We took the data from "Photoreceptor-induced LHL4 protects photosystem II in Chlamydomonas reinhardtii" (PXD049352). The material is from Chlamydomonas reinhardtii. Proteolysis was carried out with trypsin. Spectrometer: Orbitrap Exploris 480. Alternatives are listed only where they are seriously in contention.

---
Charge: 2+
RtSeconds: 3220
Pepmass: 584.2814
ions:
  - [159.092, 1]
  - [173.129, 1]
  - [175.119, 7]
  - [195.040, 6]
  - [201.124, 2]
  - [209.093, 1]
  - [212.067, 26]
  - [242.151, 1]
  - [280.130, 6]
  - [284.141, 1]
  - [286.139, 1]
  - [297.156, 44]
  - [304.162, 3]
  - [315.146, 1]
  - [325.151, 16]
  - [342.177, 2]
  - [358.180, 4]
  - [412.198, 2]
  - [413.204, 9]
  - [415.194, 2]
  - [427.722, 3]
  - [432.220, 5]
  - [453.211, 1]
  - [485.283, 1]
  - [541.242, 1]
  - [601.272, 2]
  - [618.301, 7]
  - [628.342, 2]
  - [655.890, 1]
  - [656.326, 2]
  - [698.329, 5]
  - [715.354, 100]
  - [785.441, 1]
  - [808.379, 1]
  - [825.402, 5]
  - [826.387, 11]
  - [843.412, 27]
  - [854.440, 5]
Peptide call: ND[Dehydrated]IQPWQER, 90%
Formula: C51H74N16O16
Theoretical neutral mass: 1166.5469 Da
Error: +1.2 ppm
Protein match: Photosystem II CP43 reaction center protein (psbC, P10898)
Protein positions: 370-378
Species: Chlamydomonas reinhardtii
Residues the ladder does not order: N1-D2
Identified fragments: 159.092: imm. W, 175.119: y1, 195.040: b2-NH3, 212.067: b2, 242.151: internal-IQ, 284.141: internal-PW, 297.156: a3, 304.162: y2, 315.146: internal-WQ, 325.151: b3, 358.180: y5++, 412.198: internal-QPW, 413.204: y6-H2O++, 415.194: y3-NH3, 432.220: y3, 453.211: b4, 541.242: internal-PWQE, 601.272: y4-NH3, 618.301: y4, 698.329: y5-NH3, 715.354: y5, 825.402: y6-H2O, 826.387: y6-NH3, 843.412: y6